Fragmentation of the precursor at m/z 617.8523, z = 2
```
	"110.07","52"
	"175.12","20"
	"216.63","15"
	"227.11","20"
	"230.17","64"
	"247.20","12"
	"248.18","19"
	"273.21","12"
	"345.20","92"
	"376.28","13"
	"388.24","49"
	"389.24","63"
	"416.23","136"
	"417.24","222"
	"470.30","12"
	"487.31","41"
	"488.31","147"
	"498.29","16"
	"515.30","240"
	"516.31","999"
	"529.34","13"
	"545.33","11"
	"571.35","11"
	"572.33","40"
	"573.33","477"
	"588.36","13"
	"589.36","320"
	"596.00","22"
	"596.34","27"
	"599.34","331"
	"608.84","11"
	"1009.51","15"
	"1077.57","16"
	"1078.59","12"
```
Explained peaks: 175.12 [y1], 608.84 [precursor-H2O^2], 230.17 [intact tag]
Match: (tmt)-SQLLSSSQR (toss-up); alternatively (tmt)-ASVTFLDPR (long shot)
The fragments do not clearly separate these candidates.
Precursor neutral mass: 1233.690 Da

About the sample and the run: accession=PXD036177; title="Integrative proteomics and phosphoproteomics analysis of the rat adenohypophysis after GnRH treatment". Derived from Rattus norvegicus. The sample: material: adenohypophysis; multiplexed conditions: negative control and GnRH (gonadorelin) treated. Peptides were generated by digestion with trypsin. Acquisition details: instrument Q Exactive HF, fragmentation HCD.